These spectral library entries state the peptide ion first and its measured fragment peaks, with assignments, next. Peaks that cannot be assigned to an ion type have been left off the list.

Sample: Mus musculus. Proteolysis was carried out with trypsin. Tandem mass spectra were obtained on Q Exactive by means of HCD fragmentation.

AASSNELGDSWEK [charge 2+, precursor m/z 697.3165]
-----
129.103:68 = y1-H2O
130.086:26 = y1-NH3
141.066:20 = internal AS-H2O
143.082:48 = b2
147.113:56 = y1
159.077:16 = internal AS
159.092:22 = Imm-W
171.113:16 = internal LG
202.083:13 = internal SN
212.103:17 = b3-H2O
216.097:7 = internal NE-CO
226.083:7 = internal NE-H2O
230.114:17 = b3
244.092:29 = internal NE
258.145:23 = y2-H2O
276.155:27 = y2
282.145:7 = internal ELG-H2O
300.155:14 = internal ELG
418.158:14 = internal SSNE
462.234:22 = y3
549.267:50 = y4
560.232:7 = b6
656.281:23 = b7-NH3
664.289:16 = y5
721.314:100 = y6
834.400:80 = y7
945.433:13 = y8-H2O
963.433:24 = y8
1077.488:19 = y9
1251.547:16 = y11
-----
Probability: 0.99

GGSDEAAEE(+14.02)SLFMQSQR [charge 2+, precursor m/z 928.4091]
-----
120.081:13 = Imm-F
175.119:32 = y1
184.071:4 = b3-H2O
201.088:12 = internal EA
201.123:4 = internal SL
202.083:4 = b3
203.067:10 = internal SD
245.077:15 = internal DE
299.097:18 = b4-H2O
303.176:8 = y2
314.097:4 = internal SDE-H2O
316.115:11 = internal DEA
317.109:17 = b4
332.110:8 = internal SDE
373.185:4 = y3-NH3
390.210:29 = y3
428.141:13 = b5-H2O
446.149:4 = b5
499.176:16 = b6-H2O
501.242:4 = y4-NH3
517.188:4 = b6
518.266:29 = y4
570.218:11 = b7-H2O
588.219:9 = b7
649.308:48 = y5
796.375:69 = y6
909.460:40 = y7
996.492:91 = y8
1121.547:9 = y9-H2O
1122.528:4 = y9-NH3
1139.551:90 = y9
1250.580:10 = y10-H2O
1268.595:96 = y10
1321.623:5 = y11-H2O
1339.630:100 = y11
1410.670:50 = y12
1539.704:9 = y13
-----
Probability: 0.90

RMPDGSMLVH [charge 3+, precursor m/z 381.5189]
-----
156.077:100 = y1
185.165:5 = internal LV-CO
213.088:8 = internal PD
213.160:3 = internal LV
217.136:8 = internal ML-CO
237.136:6 = y2-H2O
245.131:4 = internal ML
255.145:23 = y2
260.154:23 = a2
270.108:4 = internal PDG
271.122:6 = b2-NH3
288.148:37 = b2
368.230:12 = y3
499.269:5 = y4
500.227:23 = b4
557.251:14 = b5
616.290:6 = a6
626.269:10 = b6-H2O
644.287:5 = b6
-----
Probability: 0.99

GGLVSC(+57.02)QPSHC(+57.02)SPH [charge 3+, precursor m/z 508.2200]
-----
133.043:33 = Imm-C(cam)
156.077:59 = y1
200.140:11 = a3
228.134:60 = b3
235.120:23 = y2-H2O
253.129:43 = y2
340.162:13 = y3
376.125:12 = internal SC(+57.02)Q
411.171:11 = y7 2+
466.196:14 = y8-H2O 2+
466.688:22 = y8-NH3 2+
500.193:27 = y4
569.215:29 = internal PSHC(+57.02)S
598.733:16 = y10 2+
637.249:20 = y5
724.280:20 = y6
803.325:11 = y7-H2O
821.336:100 = y7
932.367:24 = y8-NH3
-----
Probability: 0.99